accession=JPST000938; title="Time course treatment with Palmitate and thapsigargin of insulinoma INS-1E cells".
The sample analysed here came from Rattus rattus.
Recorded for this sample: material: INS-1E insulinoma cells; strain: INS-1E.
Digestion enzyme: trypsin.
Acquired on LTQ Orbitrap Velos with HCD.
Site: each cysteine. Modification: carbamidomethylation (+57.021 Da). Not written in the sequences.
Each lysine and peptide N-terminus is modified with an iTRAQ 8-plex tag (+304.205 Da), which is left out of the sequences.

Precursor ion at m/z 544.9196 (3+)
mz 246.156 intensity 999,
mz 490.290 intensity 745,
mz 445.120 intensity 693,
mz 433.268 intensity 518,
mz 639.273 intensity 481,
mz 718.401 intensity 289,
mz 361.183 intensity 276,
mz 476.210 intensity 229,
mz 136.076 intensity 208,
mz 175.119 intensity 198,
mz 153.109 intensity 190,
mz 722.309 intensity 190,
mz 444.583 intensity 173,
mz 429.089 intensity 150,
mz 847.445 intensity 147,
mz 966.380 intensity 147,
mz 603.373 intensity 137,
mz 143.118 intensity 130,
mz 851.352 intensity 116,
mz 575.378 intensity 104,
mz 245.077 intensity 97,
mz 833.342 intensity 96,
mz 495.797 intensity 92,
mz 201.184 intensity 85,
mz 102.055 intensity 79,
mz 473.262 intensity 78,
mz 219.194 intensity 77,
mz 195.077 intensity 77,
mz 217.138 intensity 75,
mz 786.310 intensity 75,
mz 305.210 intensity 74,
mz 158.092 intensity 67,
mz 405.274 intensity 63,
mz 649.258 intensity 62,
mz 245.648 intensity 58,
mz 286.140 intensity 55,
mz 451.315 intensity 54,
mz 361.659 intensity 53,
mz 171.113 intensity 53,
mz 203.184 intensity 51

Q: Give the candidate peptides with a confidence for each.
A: QGLDEM[Oxidation]YDDAR [99%]

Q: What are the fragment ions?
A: 246.16 [y2], 490.29 [b2], 433.27 [b1], 639.27 [y5], 718.40 [b4], 361.18 [y3], 476.21 [y4], 136.08 [Y immonium], 175.12 [y1], 722.31 [y6-64], 847.45 [b5], 966.38 [y8-64], 603.37 [b3], 143.12 [internal GL-28], 851.35 [y7-64], 575.38 [a3], 245.08 [internal DE], 102.06 [E immonium], 473.26 [b2-17], 786.31 [y6], 305.21 [intact tag], 158.09 [y1-17], 405.27 [a1], 286.14 [internal GLD], 171.11 [internal GL]

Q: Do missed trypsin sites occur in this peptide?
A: None were missed.

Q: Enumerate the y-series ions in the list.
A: y1, y2, y3, y4, y5 and y6.